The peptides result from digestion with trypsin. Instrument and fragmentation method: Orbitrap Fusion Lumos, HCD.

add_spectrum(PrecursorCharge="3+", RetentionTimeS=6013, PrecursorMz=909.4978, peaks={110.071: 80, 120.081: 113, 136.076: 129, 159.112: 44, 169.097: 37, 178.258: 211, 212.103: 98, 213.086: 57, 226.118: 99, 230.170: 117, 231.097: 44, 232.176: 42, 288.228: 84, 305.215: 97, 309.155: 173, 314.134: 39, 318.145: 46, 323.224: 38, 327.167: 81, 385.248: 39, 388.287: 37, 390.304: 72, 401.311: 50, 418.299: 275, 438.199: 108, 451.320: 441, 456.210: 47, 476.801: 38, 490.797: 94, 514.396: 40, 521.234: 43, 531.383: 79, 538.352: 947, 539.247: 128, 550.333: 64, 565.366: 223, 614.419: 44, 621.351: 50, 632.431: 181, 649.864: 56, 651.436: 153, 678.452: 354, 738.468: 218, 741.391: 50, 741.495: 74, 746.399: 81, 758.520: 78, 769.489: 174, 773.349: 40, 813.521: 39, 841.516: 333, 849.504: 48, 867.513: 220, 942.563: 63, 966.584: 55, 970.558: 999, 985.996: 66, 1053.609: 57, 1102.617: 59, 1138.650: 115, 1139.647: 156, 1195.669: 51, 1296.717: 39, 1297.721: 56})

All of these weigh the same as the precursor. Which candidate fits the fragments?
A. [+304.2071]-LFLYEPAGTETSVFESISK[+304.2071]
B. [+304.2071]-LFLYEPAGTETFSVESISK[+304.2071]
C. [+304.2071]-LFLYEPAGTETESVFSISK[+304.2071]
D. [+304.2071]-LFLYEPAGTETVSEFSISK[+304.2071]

Answer: B

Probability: 99%
Annotation: b5 (970.558), y2 (538.352), y1 (451.320), b3 (678.452), b4 (841.516), b1 (418.299), b2 (565.366), y5 (867.513), y4 (738.468), b7 M+1 (1139.647), y3 (651.436), Y immonium (136.076), b7 (1138.650), F immonium (120.081), internal PAG (226.118), intact tag (305.215), internal PAGT (327.167), a1 (390.304), a5 (942.563), internal TE-H2O (213.086), y7 (1053.609), b9 M+1 (1297.721), y6 (966.584), b8 (1195.669), y5-H2O (849.504), internal PAGTE (456.210), internal TE (231.097), a4 (813.521), b9 (1296.717), internal PA (169.097)